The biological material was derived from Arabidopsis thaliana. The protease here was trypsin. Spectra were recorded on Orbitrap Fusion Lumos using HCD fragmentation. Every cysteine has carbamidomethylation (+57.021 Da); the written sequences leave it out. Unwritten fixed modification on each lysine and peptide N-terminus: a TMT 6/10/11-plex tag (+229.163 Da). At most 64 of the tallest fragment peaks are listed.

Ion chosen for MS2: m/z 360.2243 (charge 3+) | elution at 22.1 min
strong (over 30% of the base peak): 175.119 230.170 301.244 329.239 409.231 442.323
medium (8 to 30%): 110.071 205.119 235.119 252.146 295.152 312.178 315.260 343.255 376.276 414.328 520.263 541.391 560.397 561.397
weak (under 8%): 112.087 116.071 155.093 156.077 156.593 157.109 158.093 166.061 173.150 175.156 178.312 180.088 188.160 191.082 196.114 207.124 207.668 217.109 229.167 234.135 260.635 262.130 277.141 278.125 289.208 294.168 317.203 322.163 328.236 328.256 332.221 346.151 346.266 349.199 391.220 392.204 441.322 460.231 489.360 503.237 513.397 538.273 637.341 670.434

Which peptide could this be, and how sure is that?
#1 VIVEPHR	firm

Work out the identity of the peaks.
b1 (329.24), b2 (442.32), cleaved tag (230.17), y1 (175.12), y3 (409.23), a1 (301.24), y2 (312.18), b3 (541.39), internal PH (235.12), imm(H) (110.07), a2 (414.33), y2-NH3 (295.15), y4-H2O (520.26), y3^2+ (205.12), y1-NH3 (158.09), y3-NH3 (392.20), a3 (513.40), y4 (538.27), y4-H2O^2+ (260.64), internal PH-CO (207.12), y2^2+ (156.59), y2-H2O (294.17), y5 (637.34), imm(R-NH3) (112.09), y1-H2O (157.11), b4 (670.43), y3-H2O (391.22)

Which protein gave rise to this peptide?
rRNA 2'-O-methyltransferase fibrillarin 1 (FIB1, Q9FEF8), residues 69 to 75; number of other genes with the same peptide: 4.

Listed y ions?
y1, y2, y3, y4 and y5.